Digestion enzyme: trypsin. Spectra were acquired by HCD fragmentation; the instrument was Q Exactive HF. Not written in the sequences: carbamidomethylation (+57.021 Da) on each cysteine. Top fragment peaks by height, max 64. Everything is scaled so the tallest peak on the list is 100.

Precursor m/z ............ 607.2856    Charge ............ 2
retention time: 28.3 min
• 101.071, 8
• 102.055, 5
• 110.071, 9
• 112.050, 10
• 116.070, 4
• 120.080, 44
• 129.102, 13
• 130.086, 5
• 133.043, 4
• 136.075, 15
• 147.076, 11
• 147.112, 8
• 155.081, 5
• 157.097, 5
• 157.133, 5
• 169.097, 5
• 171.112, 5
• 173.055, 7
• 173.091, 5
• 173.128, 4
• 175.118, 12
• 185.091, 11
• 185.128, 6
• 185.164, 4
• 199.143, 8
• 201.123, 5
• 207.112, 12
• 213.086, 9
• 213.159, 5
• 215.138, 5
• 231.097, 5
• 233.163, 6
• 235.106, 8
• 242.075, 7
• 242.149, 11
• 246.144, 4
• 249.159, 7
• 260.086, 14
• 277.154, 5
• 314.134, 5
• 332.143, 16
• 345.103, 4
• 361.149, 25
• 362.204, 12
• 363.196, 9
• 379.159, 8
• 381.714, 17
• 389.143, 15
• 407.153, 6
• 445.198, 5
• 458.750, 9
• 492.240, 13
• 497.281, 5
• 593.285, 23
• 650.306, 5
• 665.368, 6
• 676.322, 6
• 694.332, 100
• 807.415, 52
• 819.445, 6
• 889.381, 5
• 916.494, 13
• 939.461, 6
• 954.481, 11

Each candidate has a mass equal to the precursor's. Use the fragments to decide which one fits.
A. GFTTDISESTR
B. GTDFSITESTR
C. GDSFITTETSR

It is C, GDSFITTETSR. Matched b and y ions per candidate: 3 for A, 4 for B and 10 for C.

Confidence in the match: near certain, 99%
What each peak is:
mz,ion
694.332,y6
807.415,y7
120.080,immonium F
593.285,y5
332.143,internal TTE
389.143,b4-H2O
260.086,b3
492.240,y4
362.204,internal FIT
175.118,y1
207.112,internal SF-CO
954.481,y8
213.086,internal TE-H2O
363.196,y3
235.106,internal SF
379.159,a4
173.055,b2
242.075,b3-H2O
676.322,y6-H2O
407.153,b4
102.055,immonium E
231.097,internal TE
215.138,internal IT
314.134,internal TTE-H2O